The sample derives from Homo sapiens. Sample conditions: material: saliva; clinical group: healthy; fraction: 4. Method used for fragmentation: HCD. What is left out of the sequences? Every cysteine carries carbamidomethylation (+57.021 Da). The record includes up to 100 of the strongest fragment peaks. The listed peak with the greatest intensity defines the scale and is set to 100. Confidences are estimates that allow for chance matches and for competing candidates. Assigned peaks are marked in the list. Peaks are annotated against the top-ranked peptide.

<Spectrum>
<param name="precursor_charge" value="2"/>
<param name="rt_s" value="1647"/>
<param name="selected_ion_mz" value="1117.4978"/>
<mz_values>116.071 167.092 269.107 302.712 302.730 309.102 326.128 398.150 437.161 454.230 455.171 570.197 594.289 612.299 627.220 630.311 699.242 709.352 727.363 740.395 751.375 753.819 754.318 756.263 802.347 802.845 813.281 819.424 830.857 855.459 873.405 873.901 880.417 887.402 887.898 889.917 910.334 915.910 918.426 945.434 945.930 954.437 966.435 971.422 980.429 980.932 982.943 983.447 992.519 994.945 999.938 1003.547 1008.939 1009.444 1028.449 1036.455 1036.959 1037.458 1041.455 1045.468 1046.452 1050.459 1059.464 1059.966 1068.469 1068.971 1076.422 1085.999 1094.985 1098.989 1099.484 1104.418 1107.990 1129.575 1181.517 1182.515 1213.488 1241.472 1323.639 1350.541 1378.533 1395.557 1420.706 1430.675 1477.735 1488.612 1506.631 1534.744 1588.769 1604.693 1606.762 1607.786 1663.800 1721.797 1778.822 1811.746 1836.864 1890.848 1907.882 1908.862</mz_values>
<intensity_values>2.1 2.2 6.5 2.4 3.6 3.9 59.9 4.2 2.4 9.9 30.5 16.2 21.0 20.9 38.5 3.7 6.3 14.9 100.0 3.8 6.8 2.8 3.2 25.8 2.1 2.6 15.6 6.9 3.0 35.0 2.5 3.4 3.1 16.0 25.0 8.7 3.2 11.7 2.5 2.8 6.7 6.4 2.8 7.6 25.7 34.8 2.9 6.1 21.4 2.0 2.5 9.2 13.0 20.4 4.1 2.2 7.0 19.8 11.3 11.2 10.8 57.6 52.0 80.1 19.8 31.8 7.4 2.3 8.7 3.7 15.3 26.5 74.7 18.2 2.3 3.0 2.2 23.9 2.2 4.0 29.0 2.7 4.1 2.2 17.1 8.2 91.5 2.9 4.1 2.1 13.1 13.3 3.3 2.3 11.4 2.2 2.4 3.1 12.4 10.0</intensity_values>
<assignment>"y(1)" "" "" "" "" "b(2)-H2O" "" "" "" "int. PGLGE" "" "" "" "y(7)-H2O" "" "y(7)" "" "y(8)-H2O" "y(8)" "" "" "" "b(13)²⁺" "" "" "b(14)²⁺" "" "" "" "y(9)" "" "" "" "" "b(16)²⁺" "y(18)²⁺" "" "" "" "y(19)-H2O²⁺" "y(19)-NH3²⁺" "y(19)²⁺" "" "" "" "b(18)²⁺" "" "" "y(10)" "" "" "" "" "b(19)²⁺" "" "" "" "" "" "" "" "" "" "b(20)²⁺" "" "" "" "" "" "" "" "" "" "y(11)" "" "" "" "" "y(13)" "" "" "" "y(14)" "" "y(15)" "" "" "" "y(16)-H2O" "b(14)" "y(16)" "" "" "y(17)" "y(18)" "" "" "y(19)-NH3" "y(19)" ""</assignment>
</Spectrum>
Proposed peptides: {"[+42.0106]-M[+15.9949]HEGDEGPGHHHKPGLGEGTP": "strong"}
Elemental formula: C93H136N30O33S
Calculated monoisotopic mass: 2232.9607 Da
Share of listed intensity explained: 34%
Cleavages seen: 16 of 20
Protein's organism: Homo sapiens
Residues the ladder does not order: M1-H2, G9-H10, G15-L16, G17-E18